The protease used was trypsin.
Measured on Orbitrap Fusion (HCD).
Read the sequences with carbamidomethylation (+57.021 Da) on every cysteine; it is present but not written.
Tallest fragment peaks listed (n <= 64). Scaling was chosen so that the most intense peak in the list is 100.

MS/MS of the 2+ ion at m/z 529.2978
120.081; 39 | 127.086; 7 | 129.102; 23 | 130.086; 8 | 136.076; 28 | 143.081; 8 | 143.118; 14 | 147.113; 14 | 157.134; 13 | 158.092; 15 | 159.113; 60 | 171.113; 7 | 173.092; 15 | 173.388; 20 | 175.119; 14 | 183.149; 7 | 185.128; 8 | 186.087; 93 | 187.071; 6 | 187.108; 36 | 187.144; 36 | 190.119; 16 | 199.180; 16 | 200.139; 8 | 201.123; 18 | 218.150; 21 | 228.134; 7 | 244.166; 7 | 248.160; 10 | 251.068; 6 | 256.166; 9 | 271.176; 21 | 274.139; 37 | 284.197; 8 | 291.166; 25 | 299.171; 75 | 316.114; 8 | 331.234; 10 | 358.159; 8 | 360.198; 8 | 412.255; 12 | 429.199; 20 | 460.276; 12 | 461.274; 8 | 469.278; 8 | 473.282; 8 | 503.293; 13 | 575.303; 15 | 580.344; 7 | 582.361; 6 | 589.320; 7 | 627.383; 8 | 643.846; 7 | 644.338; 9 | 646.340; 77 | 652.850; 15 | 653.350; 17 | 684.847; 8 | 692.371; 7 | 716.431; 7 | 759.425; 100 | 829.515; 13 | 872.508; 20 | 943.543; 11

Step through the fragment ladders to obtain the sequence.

The 2+ precursor ion, m/z 529.2978, has neutral mass 1056.581 Da.

Start at 19.018 (water plus a proton) and follow the y series from the C-terminus:
y1 147.113: +128.095 = K
y2 218.150: +71.037 = A
y3 331.234: +113.084 = L/I
y4 460.276: +129.042 = E
y5 575.303: +115.027 = D
y6 646.340: +71.037 = A
y7 759.425: +113.085 = L/I
y8 872.508: +113.083 = L/I
y9 943.543: +71.035 = A
What remains between the final y ion and the whole peptide (MH+)? 114.05 = tentatively N, or G + G

The b ions, taken from the N-terminus, build up from a proton (1.007):
b2 186.087: +185.080 = a gap that fits A + N, or G + Q (order open)
b3 299.171: +113.084 = L/I
b4 412.255: +113.084 = L/I

These singly charged ions give only part of the sequence: {114.05}ALLADELAK. Each L may be isoleucine.

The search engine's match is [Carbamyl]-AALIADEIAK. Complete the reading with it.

114.05: [Carbamyl]-A, 114.043 by calculation
The peptide's calculated mass is 1056.582 Da.

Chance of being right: 90%
Fragment matches: 759.425 (y7), 186.087 (b2), 646.340 (y6), 299.171 (b3), 129.102 (y1-H2O), 218.150 (y2), 271.176 (a3), 429.199 (int. IADE), 872.508 (y8), 201.123 (y2-NH3), 575.303 (y5), 158.092 (a2), 147.113 (y1), 157.134 (int. AL-CO), 412.255 (b4), 460.276 (y4), 943.543 (y9), 331.234 (y3), 185.128 (int. AL), 358.159 (int. DEI), 130.086 (y1-NH3), 200.139 (y2-H2O), 316.114 (int. ADE), 187.071 (int. AD)